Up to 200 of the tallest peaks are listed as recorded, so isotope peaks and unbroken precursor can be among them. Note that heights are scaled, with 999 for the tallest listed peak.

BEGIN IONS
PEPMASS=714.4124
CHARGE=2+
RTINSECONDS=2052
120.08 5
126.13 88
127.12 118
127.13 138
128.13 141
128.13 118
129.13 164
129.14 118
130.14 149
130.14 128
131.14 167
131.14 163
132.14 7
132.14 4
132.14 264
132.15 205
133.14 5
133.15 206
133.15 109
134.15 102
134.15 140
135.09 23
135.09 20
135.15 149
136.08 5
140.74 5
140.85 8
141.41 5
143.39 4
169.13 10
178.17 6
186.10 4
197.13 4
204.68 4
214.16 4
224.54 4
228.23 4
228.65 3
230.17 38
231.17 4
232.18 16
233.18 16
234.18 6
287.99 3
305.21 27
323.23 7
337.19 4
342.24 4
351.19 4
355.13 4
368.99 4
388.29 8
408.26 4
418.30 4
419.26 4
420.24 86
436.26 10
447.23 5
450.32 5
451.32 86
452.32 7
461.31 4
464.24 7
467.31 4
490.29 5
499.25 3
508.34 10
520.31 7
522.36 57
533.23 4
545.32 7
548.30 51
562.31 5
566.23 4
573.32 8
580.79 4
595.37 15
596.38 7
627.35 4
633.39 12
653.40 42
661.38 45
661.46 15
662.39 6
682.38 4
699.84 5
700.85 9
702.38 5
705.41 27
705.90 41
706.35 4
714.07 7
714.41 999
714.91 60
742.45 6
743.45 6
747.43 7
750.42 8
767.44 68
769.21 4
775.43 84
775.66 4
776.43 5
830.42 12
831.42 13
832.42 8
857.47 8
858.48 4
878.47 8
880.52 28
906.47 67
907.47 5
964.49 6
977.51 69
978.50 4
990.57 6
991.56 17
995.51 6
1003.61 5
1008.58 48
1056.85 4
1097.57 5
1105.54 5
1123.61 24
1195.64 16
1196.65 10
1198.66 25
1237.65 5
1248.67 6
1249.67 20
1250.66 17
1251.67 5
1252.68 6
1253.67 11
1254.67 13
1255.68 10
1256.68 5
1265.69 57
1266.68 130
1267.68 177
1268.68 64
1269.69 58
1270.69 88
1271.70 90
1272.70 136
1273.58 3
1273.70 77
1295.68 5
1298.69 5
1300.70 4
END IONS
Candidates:
* [TMTpro]-DQLNMAK[TMTpro] (firm)
Modified residues: a TMTpro tag on the N-terminus and a TMTpro tag on K7
Chemical formula: C49[13C]14H108N12[15N]4O18S
Precursor error: +0.2 ppm
Protein: Phosphatidylinositol 4,5-bisphosphate 5-phosphatase A (Inpp5j, P59644)
Protein's organism: Mus musculus
Order not fixed by the main ion series: none
Fragment annotation: parent^2+ 714.41; reporter ion 132.14; reporter ion 133.15; reporter ion 132.15; reporter ion 131.14; reporter ion 129.13; reporter ion 131.14; reporter ion 135.15; reporter ion 130.14; reporter ion 128.13; reporter ion 134.15; reporter ion 127.13; reporter ion 130.14; reporter ion 129.14; reporter ion 128.13; reporter ion 127.12; reporter ion 133.15; reporter ion 134.15; reporter ion 126.13; y1 451.32; b1 420.24; b4 775.43; b6 977.51; y4 767.44; b5 906.47; parent^2+ M+1 714.91; y2 522.36; b2 548.30; y6 1008.58; b3 661.38; y3 653.40; parent-17^2+ 705.90; y5 880.52; parent-18^2+ 705.41; cleaved tag 305.21; y6-17 991.56; a3 633.39; a5 878.47; y4-17 750.42; a4 747.43; reporter ion 132.14; a2 520.31; y1 M+1 452.32; b3 M+1 662.39; b4 M+1 776.43; reporter ion 133.14; b5 M+1 907.47; reporter ion 132.14

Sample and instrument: Organism(s): Mus musculus. Digestion was done with trypsin. Fragmentation technique: HCD.